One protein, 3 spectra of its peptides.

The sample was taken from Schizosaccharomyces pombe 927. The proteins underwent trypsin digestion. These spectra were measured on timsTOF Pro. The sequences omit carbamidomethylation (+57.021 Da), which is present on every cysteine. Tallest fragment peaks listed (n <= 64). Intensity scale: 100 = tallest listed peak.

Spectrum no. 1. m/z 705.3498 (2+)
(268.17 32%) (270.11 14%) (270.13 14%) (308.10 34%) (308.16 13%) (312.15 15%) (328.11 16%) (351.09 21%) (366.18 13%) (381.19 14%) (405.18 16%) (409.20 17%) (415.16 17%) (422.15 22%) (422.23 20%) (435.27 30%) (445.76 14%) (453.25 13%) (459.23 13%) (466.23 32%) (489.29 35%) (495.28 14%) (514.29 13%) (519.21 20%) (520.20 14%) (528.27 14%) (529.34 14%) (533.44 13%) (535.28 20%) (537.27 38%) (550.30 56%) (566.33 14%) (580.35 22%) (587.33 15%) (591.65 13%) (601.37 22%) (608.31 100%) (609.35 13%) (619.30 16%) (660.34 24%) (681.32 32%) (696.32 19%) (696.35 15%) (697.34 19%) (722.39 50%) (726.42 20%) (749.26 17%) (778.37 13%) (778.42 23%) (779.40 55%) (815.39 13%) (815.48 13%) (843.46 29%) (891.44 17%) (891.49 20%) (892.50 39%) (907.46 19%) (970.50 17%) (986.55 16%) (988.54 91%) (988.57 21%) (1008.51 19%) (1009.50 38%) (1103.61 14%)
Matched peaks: 409.20 is y3, 466.23 is y4, 537.27 is y5, 608.31 is y6, 778.42 is y8, 891.49 is y9, 988.54 is y10, 308.10 is b2, 422.15 is b3, 519.21 is b4, 696.35 is parent-H2O²⁺
Possible peptides:
1) FCNPIGLAAGFDK 0.99

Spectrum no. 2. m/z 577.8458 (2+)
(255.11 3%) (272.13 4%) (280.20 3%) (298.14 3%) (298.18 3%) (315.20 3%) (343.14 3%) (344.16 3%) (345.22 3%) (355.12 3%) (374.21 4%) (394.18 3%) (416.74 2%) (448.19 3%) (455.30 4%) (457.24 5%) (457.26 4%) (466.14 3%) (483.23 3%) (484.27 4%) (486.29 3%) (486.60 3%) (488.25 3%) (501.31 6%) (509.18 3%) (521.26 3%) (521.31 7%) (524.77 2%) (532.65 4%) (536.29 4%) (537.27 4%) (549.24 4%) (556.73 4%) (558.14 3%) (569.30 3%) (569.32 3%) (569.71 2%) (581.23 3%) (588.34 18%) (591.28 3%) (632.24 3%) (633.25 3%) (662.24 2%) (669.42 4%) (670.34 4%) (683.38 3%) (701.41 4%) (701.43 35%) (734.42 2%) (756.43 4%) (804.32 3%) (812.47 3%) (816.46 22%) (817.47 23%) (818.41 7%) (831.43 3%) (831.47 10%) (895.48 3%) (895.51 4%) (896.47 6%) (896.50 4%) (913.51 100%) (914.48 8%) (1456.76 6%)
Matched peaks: 501.31 is y4, 588.34 is y5, 701.43 is y6, 816.46 is y7, 913.51 is y8, 457.26 is y8²⁺, 521.31 is y9²⁺, 272.13 is y2-NH3, 895.51 is y8-H2O, 896.47 is y8-NH3
Possible peptides:
1) LKPDLSVINR 0.99

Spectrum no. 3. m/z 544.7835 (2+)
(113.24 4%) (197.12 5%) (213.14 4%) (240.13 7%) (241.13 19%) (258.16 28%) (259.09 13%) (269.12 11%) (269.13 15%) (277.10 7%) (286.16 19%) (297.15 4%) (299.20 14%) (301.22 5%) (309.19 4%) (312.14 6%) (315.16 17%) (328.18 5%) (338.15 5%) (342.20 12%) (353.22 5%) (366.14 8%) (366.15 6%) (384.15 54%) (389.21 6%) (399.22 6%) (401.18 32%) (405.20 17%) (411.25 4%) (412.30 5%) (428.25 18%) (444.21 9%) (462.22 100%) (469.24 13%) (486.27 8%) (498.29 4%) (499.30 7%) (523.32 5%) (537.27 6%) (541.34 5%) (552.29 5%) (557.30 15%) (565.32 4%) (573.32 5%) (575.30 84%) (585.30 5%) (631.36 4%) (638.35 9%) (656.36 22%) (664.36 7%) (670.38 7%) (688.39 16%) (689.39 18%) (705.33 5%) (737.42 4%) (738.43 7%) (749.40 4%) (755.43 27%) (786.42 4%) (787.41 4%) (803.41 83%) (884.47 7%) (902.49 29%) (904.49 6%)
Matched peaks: 277.10 is y2, 405.20 is y3, 462.22 is y4, 575.30 is y5, 688.39 is y6, 803.41 is y7, 902.49 is y8, 286.16 is b2, 401.18 is b3, 259.09 is y2-H2O, 444.21 is y4-H2O, 557.30 is y5-H2O, 670.38 is y6-H2O, 884.47 is y8-H2O, 258.16 is a2, 315.16 is int(GKE), 328.18 is int(VDI), 342.20 is int(DII), 399.22 is int(DIIG), 428.25 is int(IGKE)
Possible peptides:
1) WVDIIGKEE 0.99

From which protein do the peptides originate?
Dihydroorotate dehydrogenase (quinone), mitochondrial (ura3, P32747).

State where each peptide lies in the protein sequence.
FCNPIGLAAGFDK (114-126), LKPDLSVINR (163-172), WVDIIGKEE (435-443).

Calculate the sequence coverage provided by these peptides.
Coverage 7% (32/443 residues).